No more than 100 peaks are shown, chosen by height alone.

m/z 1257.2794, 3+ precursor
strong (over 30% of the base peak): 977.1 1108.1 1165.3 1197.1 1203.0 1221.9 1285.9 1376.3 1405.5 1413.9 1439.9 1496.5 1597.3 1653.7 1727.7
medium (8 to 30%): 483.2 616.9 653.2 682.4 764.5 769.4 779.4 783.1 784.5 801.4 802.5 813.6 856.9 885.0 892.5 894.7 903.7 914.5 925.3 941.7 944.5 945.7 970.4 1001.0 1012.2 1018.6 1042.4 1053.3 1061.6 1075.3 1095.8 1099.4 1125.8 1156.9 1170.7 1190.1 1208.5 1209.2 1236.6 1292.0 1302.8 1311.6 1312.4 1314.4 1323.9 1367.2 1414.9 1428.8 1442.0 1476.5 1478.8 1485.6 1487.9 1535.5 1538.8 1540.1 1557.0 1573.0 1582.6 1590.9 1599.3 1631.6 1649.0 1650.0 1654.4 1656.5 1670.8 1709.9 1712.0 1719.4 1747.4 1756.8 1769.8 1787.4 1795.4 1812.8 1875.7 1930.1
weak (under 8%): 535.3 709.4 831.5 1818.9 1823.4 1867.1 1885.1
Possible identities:
- FAQLLEEIKQQLNSTADAVQEQDQQLSNNFGLQ, carrying a sodium ion in place of a proton (+21.982 Da) at an undetermined site [0.90]
From protein: Type VII secretion system extracellular protein A (esxA, P0C046); Species: Staphylococcus aureus; Measured neutral mass: 3768.816 Da
Peak annotations: 779.4 (y7), 831.5 (b7), 892.5 (y8), 944.5 (b8), 1012.2 (b18++), 1061.6 (b19++), 1125.8 (b20++), 1190.1 (b21++), 1302.8 (b23-H2O++), 1311.6 (b23++ or b11-NH3), 1413.9 (y25++), 1439.9 (b25++), 1496.5 (b26++), 1538.8 (b13-NH3), 1540.1 (b27++), 1597.3 (b28++), 1599.3 (y28++), 1653.7 (b29++), 1727.7 (b30++), 1812.8 (b32++), 1818.9 (y16)

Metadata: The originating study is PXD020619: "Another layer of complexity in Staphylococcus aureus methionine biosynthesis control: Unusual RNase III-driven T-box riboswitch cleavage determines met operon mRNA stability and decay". Species of origin: Staphylococcus aureus subsp. aureus str. Newman. The sample: strain: Newman; material: cells; medium: chemically defined medium without methionine; treatment: methionine addition after methionine deprivation; dose: 10 mM methionine. Peptides were produced with trypsin as the protease. MS2 resolution: low (0.5 m/z tolerance).